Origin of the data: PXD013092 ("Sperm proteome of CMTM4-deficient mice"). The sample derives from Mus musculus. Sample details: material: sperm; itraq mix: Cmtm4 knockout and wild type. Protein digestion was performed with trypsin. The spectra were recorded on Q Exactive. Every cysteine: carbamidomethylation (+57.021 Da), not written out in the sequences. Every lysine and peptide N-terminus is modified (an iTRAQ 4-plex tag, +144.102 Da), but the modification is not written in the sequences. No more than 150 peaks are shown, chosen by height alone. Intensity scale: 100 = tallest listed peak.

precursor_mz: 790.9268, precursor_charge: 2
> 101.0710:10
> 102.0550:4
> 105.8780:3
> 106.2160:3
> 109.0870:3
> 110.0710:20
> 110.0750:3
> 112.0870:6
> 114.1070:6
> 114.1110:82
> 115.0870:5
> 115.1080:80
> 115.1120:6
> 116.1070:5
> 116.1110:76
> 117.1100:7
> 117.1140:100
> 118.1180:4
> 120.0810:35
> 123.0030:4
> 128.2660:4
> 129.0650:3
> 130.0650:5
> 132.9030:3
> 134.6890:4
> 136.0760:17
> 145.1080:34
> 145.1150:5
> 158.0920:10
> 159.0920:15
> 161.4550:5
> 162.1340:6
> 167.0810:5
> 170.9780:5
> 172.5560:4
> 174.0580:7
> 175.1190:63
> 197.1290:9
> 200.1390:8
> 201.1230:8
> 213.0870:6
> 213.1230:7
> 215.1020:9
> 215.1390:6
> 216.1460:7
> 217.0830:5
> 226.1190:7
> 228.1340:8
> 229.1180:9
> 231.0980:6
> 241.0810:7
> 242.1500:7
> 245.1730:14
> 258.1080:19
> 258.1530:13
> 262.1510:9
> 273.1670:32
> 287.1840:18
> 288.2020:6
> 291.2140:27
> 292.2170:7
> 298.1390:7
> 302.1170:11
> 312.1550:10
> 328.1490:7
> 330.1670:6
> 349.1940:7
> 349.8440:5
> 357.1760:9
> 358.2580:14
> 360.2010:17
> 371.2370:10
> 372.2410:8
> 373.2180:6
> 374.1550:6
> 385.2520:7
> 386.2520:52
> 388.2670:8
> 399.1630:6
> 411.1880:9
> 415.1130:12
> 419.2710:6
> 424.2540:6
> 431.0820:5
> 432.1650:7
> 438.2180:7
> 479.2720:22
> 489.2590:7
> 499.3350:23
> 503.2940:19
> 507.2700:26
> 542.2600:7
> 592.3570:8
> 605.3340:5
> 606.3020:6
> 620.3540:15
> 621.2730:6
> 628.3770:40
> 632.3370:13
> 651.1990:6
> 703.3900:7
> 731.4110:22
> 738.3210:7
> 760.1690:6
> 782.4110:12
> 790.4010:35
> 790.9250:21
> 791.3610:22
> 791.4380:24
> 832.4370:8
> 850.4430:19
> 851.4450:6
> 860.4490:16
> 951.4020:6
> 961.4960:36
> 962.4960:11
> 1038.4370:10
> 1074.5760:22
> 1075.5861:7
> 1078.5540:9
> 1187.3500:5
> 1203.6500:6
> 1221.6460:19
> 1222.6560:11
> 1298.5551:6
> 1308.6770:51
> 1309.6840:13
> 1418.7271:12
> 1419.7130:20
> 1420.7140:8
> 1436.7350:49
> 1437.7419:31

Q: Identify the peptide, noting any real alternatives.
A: QSFLTEVEQLSR
Confidence in the match: 99%

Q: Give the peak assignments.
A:
y1	175.1190
y2	262.1510
y4	503.2940
y5	632.3370
y6	731.4110
y7	860.4490
y8	961.4960
y9	1074.5760
y10	1221.6460
y11	1308.6770
b1	273.1670
b2	360.2010
b3	507.2700
b4	620.3540
b6	850.4430
b8	1078.5540
y1-NH3	158.0920
y10-H2O	1203.6500
b3-H2O	489.2590
b5-H2O	703.3900
b6-H2O	832.4370
a1	245.1730
a3	479.2720
a4	592.3570
p-NH3²⁺	782.4110
p²⁺	790.9250
int(TEV-H2O)	312.1550
int(TEV)	330.1670
int(VEQ)	357.1760
imm Q	101.0710
imm E	102.0550
imm R-NH3	112.0870
imm F	120.0810
whole tag	145.1080
tag reporter	114.1070
tag reporter	114.1110
tag reporter	115.1080
tag reporter	115.1120
tag reporter	116.1070
tag reporter	116.1110
tag reporter	117.1100
tag reporter	117.1140
tag reporter+i	118.1180
b6+i	851.4450
y8+i	962.4960
y9+i	1075.5861
y10+i	1222.6560
y11+i	1309.6840

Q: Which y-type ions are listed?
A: y1, y2, y4, y5, y6, y7, y8, y9, y10 and y11.